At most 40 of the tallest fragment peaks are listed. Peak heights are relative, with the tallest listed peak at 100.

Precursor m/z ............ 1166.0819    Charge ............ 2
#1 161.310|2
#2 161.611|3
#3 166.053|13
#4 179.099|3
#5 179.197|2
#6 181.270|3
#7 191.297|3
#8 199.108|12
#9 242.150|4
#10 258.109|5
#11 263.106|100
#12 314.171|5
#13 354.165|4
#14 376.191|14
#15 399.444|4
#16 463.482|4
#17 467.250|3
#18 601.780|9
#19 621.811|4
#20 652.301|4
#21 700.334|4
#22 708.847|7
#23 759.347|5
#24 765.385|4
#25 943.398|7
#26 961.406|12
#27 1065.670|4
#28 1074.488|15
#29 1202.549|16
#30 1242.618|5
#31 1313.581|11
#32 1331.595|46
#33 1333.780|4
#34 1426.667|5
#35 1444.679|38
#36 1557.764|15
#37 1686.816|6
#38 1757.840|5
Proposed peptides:
1. SDIGGC(cam)DKQIQELIEAVVLPM(ox): 99%
PTMs: carbamidomethylation on C6 and oxidation on M21
Theoretical neutral mass: 2330.1498 Da
Matched intensity: 83%
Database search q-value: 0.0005
From protein: 26S protease regulatory subunit 6A (rpt-5, O76371)
Residues: 177-197
Organism: Caenorhabditis elegans
Annotated peaks: {"y1+": 166.05, "y2+": 263.11, "y3+": 376.19, "b9+": 961.41, "b10+": 1074.49, "b11+": 1202.55, "b11++": 601.78, "b12+": 1331.60, "b13+": 1444.68, "b14+": 1557.76, "b15+": 1686.82, "b16+": 1757.84, "y2-CH4SO+": 199.11, "b9-H2O+": 943.40, "b12-H2O+": 1313.58, "b13-H2O+": 1426.67, "int. QI": 242.15, "int. QE": 258.11, "int. IEA": 314.17}

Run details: Taxon: Caenorhabditis elegans. The sample: strain: syp-4::ha(ie29); gfp::cosa-1(meIs8); genotype: HA-tagged SYP-4, GFP-tagged COSA-1; material: meiotic nuclei from germline; time: young adult (48 hours after L1); medium: peptone-enriched nematode growth medium with E. coli OP50; treatment: bait: anti-HA antibody (SYP-4::HA); extract: anti-HA immunoprecipitation, in-gel digestion. Peptides were generated by digestion with chymotrypsin.